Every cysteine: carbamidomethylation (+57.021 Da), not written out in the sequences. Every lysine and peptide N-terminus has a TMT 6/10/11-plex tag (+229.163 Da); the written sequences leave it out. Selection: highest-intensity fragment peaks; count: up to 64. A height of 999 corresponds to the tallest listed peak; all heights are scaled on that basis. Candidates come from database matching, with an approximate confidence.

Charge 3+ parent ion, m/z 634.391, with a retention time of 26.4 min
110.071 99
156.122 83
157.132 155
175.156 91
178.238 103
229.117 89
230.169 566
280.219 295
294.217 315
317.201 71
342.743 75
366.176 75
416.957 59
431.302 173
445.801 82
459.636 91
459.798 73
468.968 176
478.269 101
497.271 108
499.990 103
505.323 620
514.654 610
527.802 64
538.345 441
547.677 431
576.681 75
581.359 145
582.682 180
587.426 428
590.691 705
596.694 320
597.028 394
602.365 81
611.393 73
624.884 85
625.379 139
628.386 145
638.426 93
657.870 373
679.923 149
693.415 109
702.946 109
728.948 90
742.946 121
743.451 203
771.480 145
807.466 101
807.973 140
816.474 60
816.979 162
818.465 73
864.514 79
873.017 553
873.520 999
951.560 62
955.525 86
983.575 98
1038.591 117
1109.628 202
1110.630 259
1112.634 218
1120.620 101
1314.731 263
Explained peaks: {"497.271": "y4", "983.575": "y6", "1120.620": "y7", "1314.731": "y9", "657.870": "y9^2+", "587.426": "b1", "294.217": "b1^2+", "342.743": "b2^2+", "459.798": "b4^2+", "638.426": "b5^2+", "702.946": "b6^2+", "771.480": "b7^2+", "628.386": "precursor-18^3+", "110.071": "imm H", "230.169": "tag ion"}
Proposed peptides:
1. KPPHKEHVEL [near certain]
Elemental formula: C79[13C]12H148N19[15N]3O21
Intensity explained: 23%
Bond coverage: 7 of 9

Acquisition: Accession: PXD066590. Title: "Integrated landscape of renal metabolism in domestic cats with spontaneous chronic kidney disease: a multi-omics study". The sample was taken from Felis catus. Experimental condition: material: kidney cortex. Enzyme: trypsin. Which instrument? Orbitrap Fusion Lumos.